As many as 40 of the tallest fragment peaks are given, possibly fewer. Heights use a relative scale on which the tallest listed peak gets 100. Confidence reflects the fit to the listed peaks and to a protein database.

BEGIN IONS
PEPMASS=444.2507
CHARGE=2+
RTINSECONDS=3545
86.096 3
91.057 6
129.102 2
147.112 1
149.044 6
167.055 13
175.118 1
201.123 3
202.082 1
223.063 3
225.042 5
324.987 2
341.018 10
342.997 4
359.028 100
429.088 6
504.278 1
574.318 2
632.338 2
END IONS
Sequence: AAIQESLR
Estimated confidence: 0.90
Elemental formula: C37H66N12O13
Theoretical neutral mass: 886.4872 Da
Precursor error: -0.4 ppm
Share of listed intensity explained: 5%
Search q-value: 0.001
Stretches of unproven order: A1-I3, E5-L7
Peaks accounted for: 86.096 (Imm-L/I), 175.118 (y1), 504.278 (y4), 632.338 (y5)

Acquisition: Sample conditions: organism: Saccharomyces cerevisiae. Cleavage enzyme: trypsin. Fragmentation was done with HCD.